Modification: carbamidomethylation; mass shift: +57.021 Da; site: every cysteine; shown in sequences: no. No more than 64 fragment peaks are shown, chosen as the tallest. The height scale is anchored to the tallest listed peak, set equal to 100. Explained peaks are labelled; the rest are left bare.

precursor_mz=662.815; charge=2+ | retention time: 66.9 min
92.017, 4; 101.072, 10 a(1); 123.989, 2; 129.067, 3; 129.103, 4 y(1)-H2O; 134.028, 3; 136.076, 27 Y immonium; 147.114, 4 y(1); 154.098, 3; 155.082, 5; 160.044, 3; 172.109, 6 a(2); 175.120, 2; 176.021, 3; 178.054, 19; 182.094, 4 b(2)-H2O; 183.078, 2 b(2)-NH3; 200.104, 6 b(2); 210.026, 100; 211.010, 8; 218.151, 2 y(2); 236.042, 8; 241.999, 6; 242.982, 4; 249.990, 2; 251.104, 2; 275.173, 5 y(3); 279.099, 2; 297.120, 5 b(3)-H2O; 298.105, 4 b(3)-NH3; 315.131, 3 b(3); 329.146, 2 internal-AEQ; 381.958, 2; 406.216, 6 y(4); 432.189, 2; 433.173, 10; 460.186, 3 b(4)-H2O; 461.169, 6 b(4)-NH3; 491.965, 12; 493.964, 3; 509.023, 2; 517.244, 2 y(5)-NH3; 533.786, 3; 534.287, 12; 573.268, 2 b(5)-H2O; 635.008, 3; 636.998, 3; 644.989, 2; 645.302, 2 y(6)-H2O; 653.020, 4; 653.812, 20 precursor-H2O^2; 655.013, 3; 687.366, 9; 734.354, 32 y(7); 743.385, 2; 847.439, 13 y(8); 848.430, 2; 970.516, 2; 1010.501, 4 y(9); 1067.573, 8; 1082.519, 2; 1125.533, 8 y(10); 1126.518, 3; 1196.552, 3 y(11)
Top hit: QADYIAEQMGAK
P(correct): 99%
Lower-ranked matches: none
Mods: none
Share of listed intensity explained: 41%
Bond coverage: 9 of 11
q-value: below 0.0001
Order not shown by the fragments: A6-Q8

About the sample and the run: Proteins were digested with trypsin. For these measurements the instrument was Q Exactive.